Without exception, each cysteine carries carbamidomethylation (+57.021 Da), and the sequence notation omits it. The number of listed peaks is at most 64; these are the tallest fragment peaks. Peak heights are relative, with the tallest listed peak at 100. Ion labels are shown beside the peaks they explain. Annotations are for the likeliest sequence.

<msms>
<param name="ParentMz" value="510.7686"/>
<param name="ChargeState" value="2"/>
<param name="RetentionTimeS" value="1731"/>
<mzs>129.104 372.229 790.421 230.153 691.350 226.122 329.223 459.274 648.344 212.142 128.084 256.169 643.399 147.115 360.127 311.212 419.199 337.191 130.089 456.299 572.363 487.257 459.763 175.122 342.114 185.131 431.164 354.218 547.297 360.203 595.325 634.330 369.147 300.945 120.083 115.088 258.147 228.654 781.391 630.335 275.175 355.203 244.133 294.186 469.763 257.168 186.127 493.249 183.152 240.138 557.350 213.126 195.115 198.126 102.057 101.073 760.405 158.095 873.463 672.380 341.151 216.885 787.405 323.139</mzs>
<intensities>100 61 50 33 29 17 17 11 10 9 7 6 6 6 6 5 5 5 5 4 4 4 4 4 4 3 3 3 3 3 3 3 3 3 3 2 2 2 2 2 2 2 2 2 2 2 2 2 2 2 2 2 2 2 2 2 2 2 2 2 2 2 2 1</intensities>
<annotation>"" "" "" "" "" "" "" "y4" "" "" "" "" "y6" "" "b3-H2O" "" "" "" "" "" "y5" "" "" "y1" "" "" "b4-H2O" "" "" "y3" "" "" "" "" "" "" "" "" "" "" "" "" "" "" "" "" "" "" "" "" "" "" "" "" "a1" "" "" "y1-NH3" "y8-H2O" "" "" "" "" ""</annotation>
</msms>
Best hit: ETM[Oxidation]AIVNAR - 0.99
Calculated mass: 1019.5070 Da
Error: +15.3 ppm
Share of listed intensity explained: 9%
Measured neutral mass: 1019.523 Da
Stretches of unproven order: E1-M3, N7-A8
Probable second peptide in the scan: TKVGFDPQK/2 at m/z 510.29, with 147.115: y1; 230.153: b2; 275.175: y2; 329.223: b3; 372.229: y3; 487.257: y4; 634.330: y5; 648.344: b6; 691.350: y6; 790.421: y7

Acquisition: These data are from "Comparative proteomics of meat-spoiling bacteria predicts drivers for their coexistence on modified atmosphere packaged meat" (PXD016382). Sample conditions: material: bacterial cells; medium: meat simulation medium; time: exponential growth phase. Digestion of the proteins employed trypsin. Spectra were recorded on Q Exactive HF-X using HCD fragmentation.